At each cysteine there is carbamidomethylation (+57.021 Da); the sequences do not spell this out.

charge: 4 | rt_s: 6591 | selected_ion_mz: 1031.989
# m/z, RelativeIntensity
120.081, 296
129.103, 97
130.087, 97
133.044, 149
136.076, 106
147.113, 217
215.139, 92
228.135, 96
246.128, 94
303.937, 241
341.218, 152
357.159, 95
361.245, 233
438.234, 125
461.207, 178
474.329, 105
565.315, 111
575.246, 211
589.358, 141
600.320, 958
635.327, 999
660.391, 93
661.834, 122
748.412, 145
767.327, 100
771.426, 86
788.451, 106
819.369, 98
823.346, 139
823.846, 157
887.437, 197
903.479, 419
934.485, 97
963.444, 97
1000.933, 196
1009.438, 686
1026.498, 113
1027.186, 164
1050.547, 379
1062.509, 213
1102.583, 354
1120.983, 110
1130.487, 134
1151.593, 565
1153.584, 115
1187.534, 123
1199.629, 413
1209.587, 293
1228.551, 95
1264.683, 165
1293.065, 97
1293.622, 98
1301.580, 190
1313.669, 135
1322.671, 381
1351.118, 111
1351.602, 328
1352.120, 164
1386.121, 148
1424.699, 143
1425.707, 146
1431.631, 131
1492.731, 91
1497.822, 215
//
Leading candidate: EDGTW(diox)GTEHREPAFPFQPGSITEVCITFDQADLTIK, outside chance, 30%; or other, favoured, 70%
Measured neutral mass: 4123.927 Da
Peaks accounted for:
120.081  Imm-F
129.103  y1-18
130.087  y1-17
133.044  Imm-C(cam)
147.113  y1
361.245  y3
474.329  y4
589.358  y5
660.391  y6
771.426  y7-17
788.451  y7
823.346  b14^2
823.846  b14^2 M+1
903.479  y8
1000.933  b17-17^2
1009.438  b17^2
1050.547  y9
1120.983  b20-18^2
1151.593  y10
1228.551  b22-17^2
1264.683  y11
1293.065  b23-17^2
1301.580  b23^2
1351.118  b24^2
1424.699  y12
1425.707  y12 M+1

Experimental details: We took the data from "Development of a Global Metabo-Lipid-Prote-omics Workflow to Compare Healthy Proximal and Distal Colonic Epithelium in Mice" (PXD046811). Species sampled: Mus musculus. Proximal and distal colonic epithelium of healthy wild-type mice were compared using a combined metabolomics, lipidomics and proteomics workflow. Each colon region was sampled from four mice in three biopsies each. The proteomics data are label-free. Sample details: genotype: wild type; health: healthy. Cleavage enzyme: trypsin. Note that the data were acquired on Q Exactive HF-X with HCD fragmentation.